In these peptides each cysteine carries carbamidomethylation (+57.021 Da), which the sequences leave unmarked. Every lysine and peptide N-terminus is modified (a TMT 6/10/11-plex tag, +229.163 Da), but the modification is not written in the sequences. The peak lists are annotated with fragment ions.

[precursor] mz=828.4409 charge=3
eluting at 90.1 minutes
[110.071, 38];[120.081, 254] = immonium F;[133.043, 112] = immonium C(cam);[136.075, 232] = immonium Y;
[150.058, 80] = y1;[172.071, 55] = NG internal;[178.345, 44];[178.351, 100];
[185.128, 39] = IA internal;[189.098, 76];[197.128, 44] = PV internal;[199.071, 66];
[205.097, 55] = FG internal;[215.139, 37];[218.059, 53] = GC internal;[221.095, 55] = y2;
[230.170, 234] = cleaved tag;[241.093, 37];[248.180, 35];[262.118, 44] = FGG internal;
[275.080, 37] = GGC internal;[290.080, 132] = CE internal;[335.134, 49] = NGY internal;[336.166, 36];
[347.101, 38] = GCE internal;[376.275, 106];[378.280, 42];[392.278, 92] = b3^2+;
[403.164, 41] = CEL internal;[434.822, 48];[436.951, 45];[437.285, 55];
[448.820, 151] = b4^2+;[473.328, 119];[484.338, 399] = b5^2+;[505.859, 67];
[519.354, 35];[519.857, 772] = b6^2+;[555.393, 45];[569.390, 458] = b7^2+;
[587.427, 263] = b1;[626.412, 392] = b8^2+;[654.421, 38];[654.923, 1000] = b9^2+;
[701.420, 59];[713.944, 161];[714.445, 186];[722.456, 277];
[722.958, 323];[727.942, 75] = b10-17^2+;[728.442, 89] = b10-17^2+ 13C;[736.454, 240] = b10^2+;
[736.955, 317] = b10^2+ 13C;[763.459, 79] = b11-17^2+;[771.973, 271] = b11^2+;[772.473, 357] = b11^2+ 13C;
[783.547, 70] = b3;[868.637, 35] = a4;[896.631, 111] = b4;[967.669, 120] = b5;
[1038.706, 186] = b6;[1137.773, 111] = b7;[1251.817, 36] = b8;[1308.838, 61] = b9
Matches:
#1 KPVIAAVNGYAFGGGCELAM | 0.99
Modified residues: only the fixed ones; Chemical formula: C106[13C]8H181N25[15N]2O30S2; Calculated monoisotopic mass: 2482.3118 Da; Intensity explained: 78%; Bonds covered: 12 of 19; Protein: Enoyl-CoA hydratase, mitochondrial (ECHS1, P30084); Precursor neutral mass: 2482.301 Da; Specificity: one end was not made by the enzyme

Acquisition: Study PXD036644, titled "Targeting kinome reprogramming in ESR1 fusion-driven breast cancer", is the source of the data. The study covers Homo sapiens and Mus musculus. The sample: material: patient-derived xenograft tumor; clinical group: ER-positive breast cancer; fraction: 05. Digestion of the proteins employed trypsin. The instrument was LTQ Orbitrap, and the fragmentation method was HCD.